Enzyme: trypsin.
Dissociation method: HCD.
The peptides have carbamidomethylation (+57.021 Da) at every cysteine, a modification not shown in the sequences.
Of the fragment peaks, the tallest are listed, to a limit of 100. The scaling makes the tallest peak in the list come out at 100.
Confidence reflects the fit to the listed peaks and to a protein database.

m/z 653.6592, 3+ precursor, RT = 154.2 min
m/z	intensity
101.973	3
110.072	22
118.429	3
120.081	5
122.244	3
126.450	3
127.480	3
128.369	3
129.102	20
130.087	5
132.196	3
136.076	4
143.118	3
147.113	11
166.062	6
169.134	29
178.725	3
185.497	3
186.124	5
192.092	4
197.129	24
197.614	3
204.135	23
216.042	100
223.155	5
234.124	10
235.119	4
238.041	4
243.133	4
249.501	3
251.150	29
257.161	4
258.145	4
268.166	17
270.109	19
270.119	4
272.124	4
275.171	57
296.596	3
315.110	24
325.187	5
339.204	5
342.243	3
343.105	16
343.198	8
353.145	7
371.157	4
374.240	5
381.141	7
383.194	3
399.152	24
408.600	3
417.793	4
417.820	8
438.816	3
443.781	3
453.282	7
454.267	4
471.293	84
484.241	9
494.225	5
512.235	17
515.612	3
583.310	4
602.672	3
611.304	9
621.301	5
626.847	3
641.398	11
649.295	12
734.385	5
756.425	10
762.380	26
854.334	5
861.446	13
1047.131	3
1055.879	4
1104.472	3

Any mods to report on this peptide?
The answer is yes: phosphorylation on Y9.

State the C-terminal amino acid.
Lysine, i.e. K.

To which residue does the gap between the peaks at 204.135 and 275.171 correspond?
Here the gap is 71.036, a match for alanine (A) with its residue mass of 71.037.

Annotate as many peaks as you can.
m/z 147.113: y1
m/z 204.135: y2
m/z 275.171: y3
m/z 374.240: y4
m/z 471.293: y5
m/z 641.398: y7
m/z 756.425: y8
m/z 251.150: b2
m/z 649.295: b6
m/z 762.380: b7
m/z 861.446: b8
m/z 1104.472: b9
m/z 129.102: y1-H2O
m/z 130.087: y1-NH3
m/z 186.124: y2-H2O
m/z 257.161: y3-H2O
m/z 258.145: y3-NH3
m/z 454.267: y5-NH3
m/z 223.155: a2
m/z 621.301: a6
m/z 734.385: a7
m/z 268.166: internal-GIP
m/z 270.109: internal-PGD
m/z 272.124: internal-VDG
m/z 325.187: internal-PVAG
m/z 383.194: internal-DGIP
m/z 399.152: internal-PGDE
m/z 512.235: internal-PGDEL
m/z 611.304: internal-PGDELV
m/z 110.072: immonium H
m/z 136.076: immonium Y
m/z 216.042: immonium Y(ph)

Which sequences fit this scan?
1. LHPGDELVY[Phospho]VDGIPVAGK (0.99)

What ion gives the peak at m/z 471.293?
m/z 471.293 is y5: the last 5 residues (PVAGK), charge 1+.

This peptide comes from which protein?
Membrane-associated guanylate kinase, WW and PDZ domain-containing protein 2 (Magi2, Q9WVQ1), residues 818 to 835; number of other genes with the same peptide: 1.

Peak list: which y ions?
y1, y2, y3, y4, y5, y7 and y8.